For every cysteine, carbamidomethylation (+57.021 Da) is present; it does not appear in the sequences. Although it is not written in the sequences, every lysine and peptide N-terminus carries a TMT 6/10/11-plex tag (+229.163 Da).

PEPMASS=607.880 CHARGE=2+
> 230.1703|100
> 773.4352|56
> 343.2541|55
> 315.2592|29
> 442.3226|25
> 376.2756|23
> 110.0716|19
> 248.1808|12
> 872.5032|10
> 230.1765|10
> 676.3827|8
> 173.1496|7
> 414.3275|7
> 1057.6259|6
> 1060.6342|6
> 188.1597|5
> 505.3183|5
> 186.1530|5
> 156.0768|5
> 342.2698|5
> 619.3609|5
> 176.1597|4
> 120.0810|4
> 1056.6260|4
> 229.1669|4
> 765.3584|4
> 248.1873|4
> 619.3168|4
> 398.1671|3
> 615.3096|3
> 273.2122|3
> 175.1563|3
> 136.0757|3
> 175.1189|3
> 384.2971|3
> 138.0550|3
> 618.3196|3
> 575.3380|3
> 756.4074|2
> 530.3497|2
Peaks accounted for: 376.2756 (y_1); 505.3183 (y_2); 619.3609 (y_3); 676.3827 (y_4); 773.4352 (y_5); 872.5032 (y_6); 343.2541 (b_1); 442.3226 (b_2); 756.4074 (y_5-NH3); 315.2592 (a_1); 414.3275 (a_2); 398.1671 (internal PGNE); 230.1703 (tag ion)
Top hit: IVPGNEK 0.99
Mods: only the fixed ones
Share of listed intensity explained: 71%
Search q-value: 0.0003
Protein: Deoxynucleotidyltransferase terminal-interacting protein 2 (DNTTIP2, Q5QJE6)
Protein positions: 221-227
Order taken from the database: none

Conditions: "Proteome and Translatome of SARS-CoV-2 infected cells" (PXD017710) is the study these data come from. The sample is from Homo sapiens. The proteins underwent trypsin digestion. Fragmentation: HCD; instrument: Q Exactive HF.